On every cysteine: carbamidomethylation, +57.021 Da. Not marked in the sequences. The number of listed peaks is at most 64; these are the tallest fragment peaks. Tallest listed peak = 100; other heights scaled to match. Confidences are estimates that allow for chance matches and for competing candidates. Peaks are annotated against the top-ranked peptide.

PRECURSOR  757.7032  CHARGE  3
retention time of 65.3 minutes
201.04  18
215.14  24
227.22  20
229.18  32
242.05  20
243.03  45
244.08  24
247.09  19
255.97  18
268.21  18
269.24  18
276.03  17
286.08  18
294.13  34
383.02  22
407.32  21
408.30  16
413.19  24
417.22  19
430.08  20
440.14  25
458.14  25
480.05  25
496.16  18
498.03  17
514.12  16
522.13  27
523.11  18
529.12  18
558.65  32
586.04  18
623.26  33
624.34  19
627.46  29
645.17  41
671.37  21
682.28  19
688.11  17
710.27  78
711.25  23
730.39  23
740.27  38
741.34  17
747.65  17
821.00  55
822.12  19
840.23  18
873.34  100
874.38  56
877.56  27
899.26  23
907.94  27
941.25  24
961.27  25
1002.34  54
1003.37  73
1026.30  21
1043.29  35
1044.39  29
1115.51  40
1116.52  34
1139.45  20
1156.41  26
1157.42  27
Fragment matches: 294.13 -> y2, 407.32 -> y3, 623.26 -> y5, 710.27 -> y6, 873.34 -> y7, 1002.34 -> y8, 1115.51 -> y9, 458.14 -> b5, 1043.29 -> b11, 1156.41 -> b12, 276.03 -> y2-18, 440.14 -> b5-18, 840.23 -> b9-17, 522.13 -> y4 or b11^2, 711.25 -> y6 iso1, 874.38 -> y7 iso1, 1044.39 -> b11 iso1, 1116.52 -> y9 iso1
Putative peptide: LADGTPNGMEGLLEYSTDLFK 99%
Modified residues: none | Molecular formula: C100H155N23O35S | Backbone bonds with an ion: 9 of 20 | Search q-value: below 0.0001 | Protein match: Dimodular nonribosomal peptide synthase (dhbF, P45745) | Order not fixed by the main ion series: L1-T5, P6-G11, T17-D18, F20-K21

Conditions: Taxon: Bacillus subtilis subsp. subtilis NCIB 3610 = ATCC 6051 = DSM 10. The sample: strain: NCIB 3610; material: pellicle biofilm cells; time: 32 h. Proteolysis was carried out with trypsin. Spectra were acquired by HCD fragmentation. Expect fragment mass errors of up to 0.5 m/z.